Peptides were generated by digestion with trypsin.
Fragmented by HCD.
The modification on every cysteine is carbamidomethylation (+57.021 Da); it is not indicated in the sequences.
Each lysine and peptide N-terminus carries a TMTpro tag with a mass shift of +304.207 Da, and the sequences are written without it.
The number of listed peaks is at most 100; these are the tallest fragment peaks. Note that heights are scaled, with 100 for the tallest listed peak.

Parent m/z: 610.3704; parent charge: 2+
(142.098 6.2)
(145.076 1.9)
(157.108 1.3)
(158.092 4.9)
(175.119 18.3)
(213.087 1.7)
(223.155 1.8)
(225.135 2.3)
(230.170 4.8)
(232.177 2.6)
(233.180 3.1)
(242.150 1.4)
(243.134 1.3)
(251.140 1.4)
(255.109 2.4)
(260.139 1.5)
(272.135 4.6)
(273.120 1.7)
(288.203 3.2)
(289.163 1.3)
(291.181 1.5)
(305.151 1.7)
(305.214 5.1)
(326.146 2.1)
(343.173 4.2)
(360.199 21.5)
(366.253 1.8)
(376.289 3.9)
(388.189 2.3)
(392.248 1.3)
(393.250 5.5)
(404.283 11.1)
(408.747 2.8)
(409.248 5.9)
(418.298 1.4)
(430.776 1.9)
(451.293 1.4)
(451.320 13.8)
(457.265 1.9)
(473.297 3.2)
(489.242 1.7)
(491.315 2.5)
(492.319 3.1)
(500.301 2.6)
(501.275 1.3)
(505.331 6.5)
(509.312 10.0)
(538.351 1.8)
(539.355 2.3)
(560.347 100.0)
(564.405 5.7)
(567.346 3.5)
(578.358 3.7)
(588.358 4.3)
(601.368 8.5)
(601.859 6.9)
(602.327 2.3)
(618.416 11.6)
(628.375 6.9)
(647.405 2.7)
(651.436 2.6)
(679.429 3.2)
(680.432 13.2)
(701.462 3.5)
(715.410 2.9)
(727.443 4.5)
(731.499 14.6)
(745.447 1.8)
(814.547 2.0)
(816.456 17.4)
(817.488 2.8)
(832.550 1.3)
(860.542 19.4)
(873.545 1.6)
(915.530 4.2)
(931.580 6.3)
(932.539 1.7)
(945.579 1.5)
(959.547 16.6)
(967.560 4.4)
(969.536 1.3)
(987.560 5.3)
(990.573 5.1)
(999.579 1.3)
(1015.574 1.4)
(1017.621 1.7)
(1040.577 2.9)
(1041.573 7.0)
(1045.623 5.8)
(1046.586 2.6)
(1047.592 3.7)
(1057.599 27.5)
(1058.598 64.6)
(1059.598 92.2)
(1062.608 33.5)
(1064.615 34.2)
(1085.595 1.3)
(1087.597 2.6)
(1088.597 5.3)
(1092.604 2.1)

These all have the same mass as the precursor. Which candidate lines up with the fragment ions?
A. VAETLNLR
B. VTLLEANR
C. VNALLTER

B: VTLLEANR.

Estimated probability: 0.99
Fragment ions:
  157.108 y1-H2O
  158.092 y1-NH3
  175.119 y1
  272.135 y2-NH3
  289.163 y2
  305.214 cleaved tag
  343.173 y3-NH3
  360.199 y3
  376.289 a1
  404.283 b1
  457.265 int. TLLE
  489.242 y4
  505.331 b2
  601.368 parent-H2O 2+
  601.859 parent-NH3 2+
  602.327 y5
  618.416 b3
  715.410 y6
  731.499 b4
  816.456 y7
  832.550 a5
  860.542 b5
  931.580 b6
  1017.621 a7
  1045.623 b7